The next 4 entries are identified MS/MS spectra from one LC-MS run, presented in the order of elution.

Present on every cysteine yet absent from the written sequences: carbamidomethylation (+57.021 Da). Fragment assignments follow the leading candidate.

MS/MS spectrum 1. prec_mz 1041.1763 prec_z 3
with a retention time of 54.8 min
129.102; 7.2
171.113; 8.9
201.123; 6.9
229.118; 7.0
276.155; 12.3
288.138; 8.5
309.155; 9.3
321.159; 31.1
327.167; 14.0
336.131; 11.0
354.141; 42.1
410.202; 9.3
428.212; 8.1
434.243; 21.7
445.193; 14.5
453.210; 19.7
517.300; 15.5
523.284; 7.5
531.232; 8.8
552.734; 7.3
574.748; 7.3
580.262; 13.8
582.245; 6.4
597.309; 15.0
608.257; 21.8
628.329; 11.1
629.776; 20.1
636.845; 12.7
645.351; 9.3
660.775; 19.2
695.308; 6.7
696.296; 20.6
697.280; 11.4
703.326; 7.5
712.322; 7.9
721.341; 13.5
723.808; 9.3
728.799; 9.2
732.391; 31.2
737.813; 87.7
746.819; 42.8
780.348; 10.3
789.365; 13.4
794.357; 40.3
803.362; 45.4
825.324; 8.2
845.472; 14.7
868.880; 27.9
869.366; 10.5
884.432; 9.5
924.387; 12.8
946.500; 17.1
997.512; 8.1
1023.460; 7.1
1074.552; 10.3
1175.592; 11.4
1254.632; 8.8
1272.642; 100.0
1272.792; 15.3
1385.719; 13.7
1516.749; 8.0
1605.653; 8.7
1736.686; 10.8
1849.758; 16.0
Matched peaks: b15-H2O++ 737.813 | b16++ 803.362 | b15++ 746.819 | b3 354.141 | b16-H2O++ 794.357 | y7 732.391 | b17++ 868.880 | b14++ 696.296 | b4 453.210 | b13++ 660.775 | y5 517.300 | y8 845.472 | int PTQ 327.167 | y12++ 636.845 | y2 276.155 | b6 697.280 | y6-NH3 628.329 | b3-H2O 336.131 | y6 645.351 | int PTQ-H2O 309.155 | b10++ 531.232 | int PTQT 428.212 | b11++ 574.748 | y1-H2O 129.102 | int VE 229.118 | int IS 201.123
Peptide matches:
1) SEHVEDAGVHSGDATLMLPTQTISQGAIEK (99%)
Chemical formula: C131H213N37O49S | Matched intensity: 50% | Backbone bonds with an ion: 16 of 29 | Protein match: Carbamoyl-phosphate synthase [ammonia], mitochondrial (CPS1, P31327) | Protein positions: 1193-1222 | Organism: Homo sapiens

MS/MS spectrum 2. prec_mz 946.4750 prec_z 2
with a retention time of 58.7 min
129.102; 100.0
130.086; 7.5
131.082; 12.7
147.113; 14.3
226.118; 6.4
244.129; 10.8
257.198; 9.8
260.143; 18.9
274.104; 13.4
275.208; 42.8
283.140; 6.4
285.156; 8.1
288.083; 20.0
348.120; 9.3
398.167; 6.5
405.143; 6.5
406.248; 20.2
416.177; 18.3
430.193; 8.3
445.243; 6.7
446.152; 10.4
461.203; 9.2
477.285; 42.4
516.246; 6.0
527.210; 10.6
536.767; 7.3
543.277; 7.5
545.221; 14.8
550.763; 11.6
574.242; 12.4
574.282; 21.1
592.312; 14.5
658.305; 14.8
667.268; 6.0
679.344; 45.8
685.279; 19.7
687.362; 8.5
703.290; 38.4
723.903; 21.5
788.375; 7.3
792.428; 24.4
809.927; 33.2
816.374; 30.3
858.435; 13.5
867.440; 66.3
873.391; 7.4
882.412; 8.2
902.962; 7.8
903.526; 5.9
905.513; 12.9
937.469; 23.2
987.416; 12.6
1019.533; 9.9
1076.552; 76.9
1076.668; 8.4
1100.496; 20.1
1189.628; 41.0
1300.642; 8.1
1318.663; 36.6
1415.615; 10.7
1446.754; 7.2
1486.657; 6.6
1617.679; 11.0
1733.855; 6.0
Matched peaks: y1-H2O 129.102 | y16++ 867.440 | y6 679.344 | y2 275.208 | y4 477.285 | b7 703.290 | y15++ 809.927 | b8 816.374 | y7 792.428 | precursor-H2O++ 937.469 | y13++ 723.903 | y3 406.248 | int N[+0.9840]GD 288.083 | b7-H2O 685.279 | int MK 260.143 | int N[+0.9840]GDK 416.177 | y5 592.312 | y1 147.113 | y16-H2O++ 858.435 | b3 274.104 | y8 905.513 | a2 131.082 | b6 574.242 | b11++ 550.763 | int DK 244.129 | b5 446.152 | y2-H2O 257.198 | int GDKE 430.193 | b13 1300.642 | int IGN 285.156 | y17++ 902.962 | y1-NH3 130.086 | b9 873.391 | a8 788.375 | int SDAM 405.143
Peptide matches:
1) SAN[+0.9840]GDKEIGNIISDAMKK (99%)
Chemical formula: C78H134N22O30S | Matched intensity: 65% | Backbone bonds with an ion: 16 of 17 | Protein match: 60 kDa heat shock protein, mitochondrial (HSPD1, P10809) | Protein positions: 175-192 | Organism: Homo sapiens

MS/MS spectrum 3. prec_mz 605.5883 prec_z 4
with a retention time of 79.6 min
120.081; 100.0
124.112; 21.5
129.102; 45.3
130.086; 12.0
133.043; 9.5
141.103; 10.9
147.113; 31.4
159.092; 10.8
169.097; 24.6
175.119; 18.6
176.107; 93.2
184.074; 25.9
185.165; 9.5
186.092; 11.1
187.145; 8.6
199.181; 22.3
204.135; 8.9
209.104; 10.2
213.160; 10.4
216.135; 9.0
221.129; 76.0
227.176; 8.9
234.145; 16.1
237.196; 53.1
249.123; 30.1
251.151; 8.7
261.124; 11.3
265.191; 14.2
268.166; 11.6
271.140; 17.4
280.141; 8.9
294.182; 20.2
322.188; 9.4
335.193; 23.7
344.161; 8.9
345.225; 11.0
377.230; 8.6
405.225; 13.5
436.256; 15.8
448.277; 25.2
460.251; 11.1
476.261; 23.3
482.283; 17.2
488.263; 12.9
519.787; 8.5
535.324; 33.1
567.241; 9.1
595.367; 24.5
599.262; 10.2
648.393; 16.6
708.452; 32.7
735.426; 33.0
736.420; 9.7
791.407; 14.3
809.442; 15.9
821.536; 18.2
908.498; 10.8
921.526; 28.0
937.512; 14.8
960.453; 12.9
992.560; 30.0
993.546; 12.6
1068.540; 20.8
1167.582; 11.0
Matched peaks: imm. F 120.081 | a2 221.129 | y1-H2O 129.102 | y7 735.426 | y1 147.113 | b2 249.123 | y10 992.560 | y9 921.526 | y4 448.277 | y3 335.193 | int PAVHA 476.261 | y6 648.393 | y2 234.145 | int PAVH 405.225 | y19-NH3++ 993.546 | y1-NH3 130.086 | int PAV 268.166 | y3-H2O++ 159.092 | y2-H2O 216.135
Peptide matches:
1) FTPAVHASLDKFLASVSTVLTSK (90%)
Chemical formula: C111H179N27O33 | Matched intensity: 42% | Backbone bonds with an ion: 9 of 22 | Protein match: Hemoglobin subunit alpha (HBA1, P69905) | Protein positions: 118-140 | Organism: Homo sapiens

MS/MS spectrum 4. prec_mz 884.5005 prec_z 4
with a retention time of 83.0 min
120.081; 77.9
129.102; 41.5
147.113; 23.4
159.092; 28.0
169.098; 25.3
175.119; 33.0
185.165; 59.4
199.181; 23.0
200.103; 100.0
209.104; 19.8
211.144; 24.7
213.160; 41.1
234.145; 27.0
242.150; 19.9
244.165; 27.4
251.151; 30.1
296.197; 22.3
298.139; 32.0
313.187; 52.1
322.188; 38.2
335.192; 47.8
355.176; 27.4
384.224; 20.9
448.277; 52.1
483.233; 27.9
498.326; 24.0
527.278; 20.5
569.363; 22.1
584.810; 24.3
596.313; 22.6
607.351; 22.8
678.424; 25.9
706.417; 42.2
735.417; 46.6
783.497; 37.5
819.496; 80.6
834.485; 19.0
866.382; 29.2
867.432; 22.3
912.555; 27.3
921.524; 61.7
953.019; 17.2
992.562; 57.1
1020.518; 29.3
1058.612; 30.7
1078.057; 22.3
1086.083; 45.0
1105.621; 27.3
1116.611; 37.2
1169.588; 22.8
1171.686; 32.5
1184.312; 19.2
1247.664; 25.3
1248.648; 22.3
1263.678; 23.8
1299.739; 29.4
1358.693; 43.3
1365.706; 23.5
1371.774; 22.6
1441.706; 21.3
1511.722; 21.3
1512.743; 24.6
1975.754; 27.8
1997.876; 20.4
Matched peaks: b8 819.496 | imm. F 120.081 | y9 921.524 | a2 185.165 | y10 992.562 | y4 448.277 | y3 335.192 | y7 735.417 | b7 706.417 | y1-H2O 129.102 | b2 213.160 | int AHL 322.188 | int PAE 298.139 | y3-H2O++ 159.092 | y2 234.145 | a7 678.424 | b5 498.326 | b24-NH3++ 1263.678 | y1 147.113 | b3-H2O 296.197 | b6 569.363 | y8 834.485
Peptide matches:
1) LVTLAAHLPAEFTPAVHASLDKFLASVSTVLTSK (90%)
Chemical formula: C163H264N40O47 | Matched intensity: 43% | Backbone bonds with an ion: 13 of 33 | Protein match: Hemoglobin subunit alpha (HBA1, P69905) | Protein positions: 107-140 | Organism: Homo sapiens

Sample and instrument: The sample was sourced from Homo sapiens. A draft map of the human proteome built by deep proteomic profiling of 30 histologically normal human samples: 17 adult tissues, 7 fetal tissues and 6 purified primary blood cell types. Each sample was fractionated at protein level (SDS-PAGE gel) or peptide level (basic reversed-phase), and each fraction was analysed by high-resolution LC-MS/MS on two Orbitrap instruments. Recorded for this sample: clinical group: histologically normal; time: fetal; material: liver; extract: basic reversed-phase peptide fractionation; method: basic reversed-phase fractionation, LTQ Orbitrap Elite; fraction: 05. Fragmentation method: HCD.